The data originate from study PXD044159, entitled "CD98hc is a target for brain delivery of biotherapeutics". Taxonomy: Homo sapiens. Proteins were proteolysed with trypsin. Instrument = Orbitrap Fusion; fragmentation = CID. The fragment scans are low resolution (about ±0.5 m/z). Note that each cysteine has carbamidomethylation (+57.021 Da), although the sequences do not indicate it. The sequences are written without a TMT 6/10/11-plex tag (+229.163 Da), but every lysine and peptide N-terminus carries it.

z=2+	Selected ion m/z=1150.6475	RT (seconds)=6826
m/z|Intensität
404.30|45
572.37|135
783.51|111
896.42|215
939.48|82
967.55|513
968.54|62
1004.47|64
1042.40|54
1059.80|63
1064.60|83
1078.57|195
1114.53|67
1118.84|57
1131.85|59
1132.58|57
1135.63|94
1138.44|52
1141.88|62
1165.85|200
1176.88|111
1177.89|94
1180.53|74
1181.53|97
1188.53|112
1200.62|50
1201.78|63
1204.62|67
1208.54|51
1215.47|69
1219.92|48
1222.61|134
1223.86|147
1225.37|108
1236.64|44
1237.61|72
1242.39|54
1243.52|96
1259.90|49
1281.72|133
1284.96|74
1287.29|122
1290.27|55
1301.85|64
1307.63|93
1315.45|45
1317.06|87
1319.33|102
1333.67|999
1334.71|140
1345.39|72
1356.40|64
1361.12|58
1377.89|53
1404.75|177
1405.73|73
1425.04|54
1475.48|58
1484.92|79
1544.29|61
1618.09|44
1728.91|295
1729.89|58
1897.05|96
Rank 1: SSPAPNLAPASPGPAQLQLVR
Confidence: fairly confident
Other contenders: none in contention
Chemical formula: C99[13C]4H171N28[15N]O30 | Error: -2.0 ppm | Explained intensity: 52% | Source protein: KN motif and ankyrin repeat domain-containing protein 3 (KANK3, Q6NY19) | Observed mass: 2299.280 Da | Residues the ladder does not order: S1-S2, P3-A4, P5-N6, P12-R21
Ions assigned: 1078.57 [y(10)], 1236.64 [y(12) +AS], 1333.67 [y(13) +P], 1404.75 [y(14) +A], 1728.91 [y(17) +PNL], 1897.05 [y(19) +PA], 404.30 [b(2) +SS], 572.37 [b(4) +PA], 783.51 [b(6) +PN], 896.42 [b(7) +L], 967.55 [b(8) +A], 1064.60 [b(9) +P], 1135.63 [b(10) +A], 1222.61 [b(11) +S], 1204.62 [b(11)-18], 939.48 [a(8)], 968.54 [b(8) iso1], 1334.71 [y(13) iso1], 1405.73 [y(14) iso1], 1729.89 [y(17) iso1]